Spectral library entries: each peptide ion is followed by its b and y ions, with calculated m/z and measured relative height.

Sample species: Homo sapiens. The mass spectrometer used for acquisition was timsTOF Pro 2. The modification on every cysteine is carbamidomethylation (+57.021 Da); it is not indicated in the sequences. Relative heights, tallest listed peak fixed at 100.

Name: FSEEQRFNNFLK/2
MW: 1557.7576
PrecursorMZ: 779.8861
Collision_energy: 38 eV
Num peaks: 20
235.108 55 b2
260.197 100 y2
364.150 41 b3
407.265 46 y3
493.193 40 b4
521.308 71 y4
621.251 37 b5
635.351 64 y5
777.353 20 b6
782.420 12 y6
924.421 52 b7
938.521 24 y7
1038.464 29 b8
1066.579 48 y8
1152.507 42 b9
1195.622 27 y9
1299.575 48 b10
1324.664 19 y10
1411.696 25 y11
1412.659 10 b11

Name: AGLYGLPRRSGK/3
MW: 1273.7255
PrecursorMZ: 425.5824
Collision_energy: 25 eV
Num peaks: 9
242.150 9 b3
350.714 8 y6++
435.767 39 y8++
447.267 5 y4
517.299 100 y9++
573.841 23 y10++
602.352 89 y11++
603.369 19 y5
813.505 3 y7

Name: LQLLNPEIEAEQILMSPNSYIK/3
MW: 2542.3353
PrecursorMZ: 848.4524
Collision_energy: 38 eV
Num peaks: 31
242.150 31 b2
260.197 11 y2
355.234 46 b3
361.198 30 y6++
404.714 46 y7++
423.260 35 y3
468.318 63 b4
470.234 36 y8++
510.292 54 y4
582.361 49 b5
583.318 43 y10++
624.335 25 y5
647.347 44 y11++
679.414 25 b6
721.388 46 y6
808.420 92 y7
808.456 18 b7
921.540 22 b8
939.460 100 y8
981.498 27 y17++
1038.520 47 y18++
1050.583 17 b9
1052.544 70 y9
1121.620 29 b10
1165.629 37 y10
1250.663 36 b11
1293.687 20 y11
1378.721 16 b12
1422.730 25 y12
1491.805 15 b13
1493.767 9 y13

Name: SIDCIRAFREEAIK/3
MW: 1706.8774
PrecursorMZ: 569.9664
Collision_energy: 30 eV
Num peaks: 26
260.197 8 y2
316.150 4 b3
331.234 5 y3
446.748 4 y7++
460.277 4 y4
476.181 1 b4
482.267 3 y8++
560.290 10 b9++
560.317 4 y9++
589.265 2 b5
589.319 5 y5
616.859 8 y10++
624.811 5 b10++
689.333 32 b11++
696.874 27 y11++
724.851 65 b12++
745.366 2 b6
745.420 4 y6
754.388 100 y12++
781.393 68 b13++
810.930 26 y13++
816.403 3 b7
892.489 2 y7
963.472 2 b8
963.526 3 y8
1448.695 1 b12

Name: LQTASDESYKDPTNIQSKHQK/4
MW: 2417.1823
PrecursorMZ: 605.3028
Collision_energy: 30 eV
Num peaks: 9
378.212 100 y6++
414.235 76 b4
590.825 41 y10++
648.339 66 y11++
755.416 33 y6
901.955 49 y15++
1002.985 75 y17++
1003.987 86 b18++
1436.654 81 b13

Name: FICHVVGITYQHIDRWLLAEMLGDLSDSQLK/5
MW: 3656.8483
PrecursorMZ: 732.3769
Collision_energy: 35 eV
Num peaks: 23
260.197 24 y2
475.287 21 y4
558.249 23 b4
590.314 3 y5
657.318 23 b5
659.834 29 b11++
668.327 20 y12++
677.346 100 y6
756.386 17 b6
784.906 21 b13++
790.430 45 y7
813.408 23 b7
905.457 40 y8
962.479 24 y9
1027.539 14 b9
1070.052 23 b17++
1075.563 36 y10
1126.594 38 b18++
1162.112 29 b19++
1190.603 17 b10
1226.633 34 b20++
1292.154 25 b21++
1318.661 19 b11

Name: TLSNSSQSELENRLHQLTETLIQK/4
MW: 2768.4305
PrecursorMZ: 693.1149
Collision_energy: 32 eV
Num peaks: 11
501.340 71 y4
605.843 8 y10++
662.385 53 y11++
797.457 83 y13++
832.477 96 y7
918.521 100 y15++
945.562 19 y8
1020.011 31 b18++
1026.558 100 y17++
1073.620 48 y9
1084.533 45 b19++

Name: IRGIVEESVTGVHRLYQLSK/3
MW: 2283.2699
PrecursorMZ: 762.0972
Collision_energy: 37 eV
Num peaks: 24
270.187 67 b5++
347.229 14 y3
442.745 84 b8++
539.366 26 b5
571.314 47 b11++
638.351 9 y5
689.378 69 b13++
744.420 72 y13++
751.435 35 y6
767.428 60 b14++
797.452 40 b7
823.970 51 b15++
905.502 81 b16++
907.536 16 y7
969.531 100 b17++
1008.050 73 y18++
1026.073 54 b18++
1044.595 77 y8
1069.589 82 b19++
1084.600 50 b10
1141.621 37 b11
1200.685 80 y10
1301.732 42 y11
1377.749 28 b13

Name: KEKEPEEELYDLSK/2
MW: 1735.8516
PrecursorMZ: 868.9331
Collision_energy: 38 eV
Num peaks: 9
347.229 100 y3
386.240 51 b3
462.256 61 y4
515.282 82 b4
741.378 34 b6
867.446 63 y7
870.420 46 b7
1222.584 49 y10
1390.637 25 b11

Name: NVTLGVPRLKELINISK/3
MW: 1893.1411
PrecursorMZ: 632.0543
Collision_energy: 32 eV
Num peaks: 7
485.272 29 b5
584.340 36 b6
655.911 39 y11++
681.393 9 b7
733.956 88 y13++
790.498 36 y14++
841.022 100 y15++

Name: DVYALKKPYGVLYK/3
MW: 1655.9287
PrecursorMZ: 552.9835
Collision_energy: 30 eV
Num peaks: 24
215.103 47 b2
310.176 41 y2
378.166 36 b3
420.237 50 y7++
423.260 55 y3
449.203 31 b4
458.269 27 b8++
484.284 50 y8++
522.329 20 y4
539.800 32 b9++
548.332 48 y9++
579.350 26 y5
604.874 26 y10++
640.392 49 y11++
674.387 33 b12++
690.382 35 b6
721.924 100 y12++
742.413 37 y6
755.919 28 b13++
818.477 4 b7
839.466 27 y7
967.561 19 y8
1095.656 16 y9
1135.615 17 b10

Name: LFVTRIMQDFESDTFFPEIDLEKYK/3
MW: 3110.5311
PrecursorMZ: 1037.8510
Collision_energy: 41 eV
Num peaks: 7
641.340 96 y10++
795.425 72 y6
915.940 100 b15++
1037.551 48 y8
1251.655 39 b10
1281.672 45 y10
1380.698 71 b11